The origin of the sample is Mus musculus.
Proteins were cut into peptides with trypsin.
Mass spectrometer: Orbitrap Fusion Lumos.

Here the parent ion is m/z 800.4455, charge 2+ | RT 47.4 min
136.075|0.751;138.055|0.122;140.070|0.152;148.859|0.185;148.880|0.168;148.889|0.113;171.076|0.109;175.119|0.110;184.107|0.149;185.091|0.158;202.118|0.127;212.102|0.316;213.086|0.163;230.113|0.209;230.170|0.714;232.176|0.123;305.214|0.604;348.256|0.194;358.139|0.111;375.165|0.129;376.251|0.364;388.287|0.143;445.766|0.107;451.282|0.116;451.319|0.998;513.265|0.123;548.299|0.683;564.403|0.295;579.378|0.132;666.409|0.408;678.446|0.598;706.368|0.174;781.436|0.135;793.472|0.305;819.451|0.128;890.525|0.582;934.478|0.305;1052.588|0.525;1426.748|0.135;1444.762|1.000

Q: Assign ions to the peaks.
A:
- y1 +K(tmtpro), 451.32
- y2 +Q, 579.38
- y3 +S, 666.41
- y4 +D, 781.44
- y7 +GTL, 1052.59
- b1 +(tmtpro)-A, 376.25
- b3 +GN(deam), 548.30
- b5 +GT, 706.37
- b6 +L, 819.45
- b7 +D, 934.48
- a1, 348.26
- cleaved tag, 305.21

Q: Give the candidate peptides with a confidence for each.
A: (tmtpro)-AGN(deam)GTLDSQK(tmtpro)
Reliability: 99%
Lower-ranked matches: -

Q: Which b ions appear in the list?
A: b1, b3, b5, b6 and b7.